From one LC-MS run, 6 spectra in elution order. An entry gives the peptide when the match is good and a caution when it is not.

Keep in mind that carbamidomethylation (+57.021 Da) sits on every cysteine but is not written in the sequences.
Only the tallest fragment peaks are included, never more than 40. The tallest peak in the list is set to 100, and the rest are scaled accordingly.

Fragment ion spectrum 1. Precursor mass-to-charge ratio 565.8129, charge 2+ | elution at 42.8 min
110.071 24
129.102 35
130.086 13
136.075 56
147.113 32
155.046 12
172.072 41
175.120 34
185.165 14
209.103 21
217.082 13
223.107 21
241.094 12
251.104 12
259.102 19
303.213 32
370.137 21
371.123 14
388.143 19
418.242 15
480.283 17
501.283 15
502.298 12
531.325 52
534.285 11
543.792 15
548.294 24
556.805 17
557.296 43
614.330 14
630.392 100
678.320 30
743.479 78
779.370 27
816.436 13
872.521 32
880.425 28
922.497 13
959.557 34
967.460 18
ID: GNSEIVLDRK
Confidence: 99%
Peak labels:
ion	m/z
y(1)+	147.11
y(2)+	303.21
y(3)+	418.24
y(4)+	531.33
y(5)+	630.39
y(6)+	743.48
y(7)+	872.52
y(8)+	959.56
y(8)++	480.28
b(2)+	172.07
b(3)+	259.10
b(4)+	388.14
y(1)-H2O+	129.10
y(1)-NH3+	130.09
b(2)-NH3+	155.05
b(3)-H2O+	241.09
b(4)-H2O+	370.14
b(4)-NH3+	371.12
precursor-H2O++	556.81
precursor-NH3++	557.30
int. SE	217.08

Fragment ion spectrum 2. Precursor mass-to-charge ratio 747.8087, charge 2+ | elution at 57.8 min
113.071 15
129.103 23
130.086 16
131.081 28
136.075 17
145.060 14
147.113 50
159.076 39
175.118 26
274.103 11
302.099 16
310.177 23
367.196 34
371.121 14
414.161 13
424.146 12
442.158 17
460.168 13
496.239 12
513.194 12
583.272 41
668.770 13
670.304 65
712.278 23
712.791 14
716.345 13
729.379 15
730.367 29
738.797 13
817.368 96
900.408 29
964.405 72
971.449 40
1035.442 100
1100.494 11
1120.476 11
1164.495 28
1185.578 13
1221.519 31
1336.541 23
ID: ASN(deam)GEAM(ox)FSSEGYK
Confidence: 99%
Peak labels:
ion	m/z
y(1)+	147.11
y(2)+	310.18
y(3)+	367.20
y(4)+	496.24
y(5)+	583.27
y(6)+	670.30
y(7)+	817.37
y(8)+	964.41
y(9)+	1035.44
y(10)+	1164.50
y(11)+	1221.52
y(12)+	1336.54
y(12)++	668.77
y(13)++	712.28
b(2)+	159.08
b(3)+	274.10
b(5)+	460.17
y(1)-H2O+	129.10
y(1)-NH3+	130.09
y(8)-CH4SO+	900.41
y(9)-CH4SO+	971.45
y(10)-CH4SO+	1100.49
b(5)-H2O+	442.16
b(6)-H2O+	513.19
a(2)+	131.08
precursor-H2O++	738.80
int. N(deam)GE	302.10
imm(Y)	136.08

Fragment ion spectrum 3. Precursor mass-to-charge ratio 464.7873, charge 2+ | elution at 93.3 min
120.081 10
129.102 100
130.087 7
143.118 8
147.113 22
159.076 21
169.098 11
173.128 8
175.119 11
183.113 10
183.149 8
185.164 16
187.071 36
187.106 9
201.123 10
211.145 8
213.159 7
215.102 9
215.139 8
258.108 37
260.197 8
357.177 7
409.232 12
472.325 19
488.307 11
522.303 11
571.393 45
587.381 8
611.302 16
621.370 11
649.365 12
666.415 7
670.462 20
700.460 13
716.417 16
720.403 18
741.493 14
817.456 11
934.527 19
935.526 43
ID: DAAVVALLR via the M+1 peak
Confidence: 99%
Peak labels:
ion	m/z
y(1)+	175.12
y(4)+	472.33
y(5)+	571.39
y(6)+	670.46
y(7)+	741.49
b(2)+	187.07
b(3)+	258.11
b(4)+	357.18
a(2)+	159.08

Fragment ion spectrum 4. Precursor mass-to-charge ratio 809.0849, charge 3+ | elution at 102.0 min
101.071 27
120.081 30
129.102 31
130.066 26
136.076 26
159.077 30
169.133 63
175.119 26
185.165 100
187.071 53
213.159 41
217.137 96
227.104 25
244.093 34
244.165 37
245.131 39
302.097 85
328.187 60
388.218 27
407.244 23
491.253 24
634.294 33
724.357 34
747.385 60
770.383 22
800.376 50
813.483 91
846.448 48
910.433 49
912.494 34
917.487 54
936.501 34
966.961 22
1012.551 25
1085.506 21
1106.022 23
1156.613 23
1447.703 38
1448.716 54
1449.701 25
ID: DADVSLSTASHALNGTAPLTVEVR via the M+1 peak
Confidence: 90%
Peak labels:
ion	m/z
y(1)+	175.12
y(7)+	813.48
y(7)++	407.24
y(18)++	912.49
y(20)++	1012.55
b(2)+	187.07
b(3)+	302.10
a(2)+	159.08
int. VEV	328.19

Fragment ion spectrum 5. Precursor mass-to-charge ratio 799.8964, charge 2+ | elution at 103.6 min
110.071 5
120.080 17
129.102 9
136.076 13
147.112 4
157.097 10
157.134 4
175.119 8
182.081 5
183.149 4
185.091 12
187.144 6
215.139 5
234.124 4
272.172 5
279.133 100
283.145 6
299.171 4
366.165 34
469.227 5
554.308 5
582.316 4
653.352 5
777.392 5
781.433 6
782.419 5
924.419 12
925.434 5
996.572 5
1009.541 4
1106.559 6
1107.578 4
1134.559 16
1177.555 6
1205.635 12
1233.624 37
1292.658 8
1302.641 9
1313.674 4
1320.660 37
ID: FYDLNRDPIVSPY
Confidence: 85%
Competing matches: another sequence or form [15%]
Peak labels:
ion	m/z
y(1)+	182.08
y(2)+	279.13
y(3)+	366.17
b(7)+	924.42
b(9)+	1134.56
b(10)+	1233.62
b(11)+	1320.66
b(11)-H2O+	1302.64
a(2)+	283.15
a(9)+	1106.56
a(10)+	1205.64
a(11)+	1292.66
int. SP-CO	157.10
int. SP	185.09
imm(F)	120.08
imm(Y)	136.08

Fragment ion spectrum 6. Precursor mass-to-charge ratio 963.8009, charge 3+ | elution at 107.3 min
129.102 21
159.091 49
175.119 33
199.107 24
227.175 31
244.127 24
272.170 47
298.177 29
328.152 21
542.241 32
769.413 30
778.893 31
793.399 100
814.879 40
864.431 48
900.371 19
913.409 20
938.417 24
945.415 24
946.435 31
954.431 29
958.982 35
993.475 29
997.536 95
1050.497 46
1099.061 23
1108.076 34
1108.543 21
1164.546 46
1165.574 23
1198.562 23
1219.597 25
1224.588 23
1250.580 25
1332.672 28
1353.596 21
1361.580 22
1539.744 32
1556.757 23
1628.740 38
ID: LLDGKGNEVAPETVDWNGEAPNLM(ox)FR via the M+1 peak
Confidence: 60%
Competing matches: LIDGKGNEVAPETVDWNGEAPNLM(ox)FR via the M+1 peak [30%]
Mass alone cannot separate the I and L versions.
Peak labels for the first candidate:
ion	m/z
y(1)+	175.12
y(6)+	793.40
y(7)+	864.43
y(8)+	993.48
y(9)+	1050.50
y(10)+	1164.55
y(16)++	946.44
b(2)+	227.18
b(10)+	997.54
int. PET	328.15
int. PETVD	542.24
imm(W)	159.09

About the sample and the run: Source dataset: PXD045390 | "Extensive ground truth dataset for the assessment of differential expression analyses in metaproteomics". Peptides were produced with trypsin as the protease. Acquisition details: instrument Orbitrap Exploris 480, fragmentation HCD.